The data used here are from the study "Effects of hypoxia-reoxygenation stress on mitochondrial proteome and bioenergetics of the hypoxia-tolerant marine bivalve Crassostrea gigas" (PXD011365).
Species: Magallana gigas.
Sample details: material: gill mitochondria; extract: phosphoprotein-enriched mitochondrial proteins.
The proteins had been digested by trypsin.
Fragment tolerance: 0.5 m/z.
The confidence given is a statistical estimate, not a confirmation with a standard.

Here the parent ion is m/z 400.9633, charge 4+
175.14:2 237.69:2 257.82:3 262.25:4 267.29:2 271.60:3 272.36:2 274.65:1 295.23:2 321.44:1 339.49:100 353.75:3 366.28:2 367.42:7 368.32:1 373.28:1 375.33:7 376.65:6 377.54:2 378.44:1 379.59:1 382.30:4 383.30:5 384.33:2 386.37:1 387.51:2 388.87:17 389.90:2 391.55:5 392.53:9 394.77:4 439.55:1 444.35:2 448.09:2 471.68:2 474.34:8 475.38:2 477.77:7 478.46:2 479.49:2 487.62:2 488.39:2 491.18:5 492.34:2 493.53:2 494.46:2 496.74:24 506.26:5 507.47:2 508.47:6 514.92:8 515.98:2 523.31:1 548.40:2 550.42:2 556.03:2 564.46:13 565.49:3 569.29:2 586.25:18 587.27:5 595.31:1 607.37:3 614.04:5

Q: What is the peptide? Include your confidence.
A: LGNWDPHHAVVLSR 0.99

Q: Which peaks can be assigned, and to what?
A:
175.14  y1
262.25  y2
375.33  y3
474.34  y4
508.47  y9^2
339.49  y9^3
496.74  y13^3
586.25  b5
514.92  b9^2
564.46  b10^2
475.38  y4 isotope
587.27  b5 isotope

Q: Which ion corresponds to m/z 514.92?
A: The peak at m/z 514.92 is b9^2: the first 9 residues (LGNWDPHHA), charge 2+.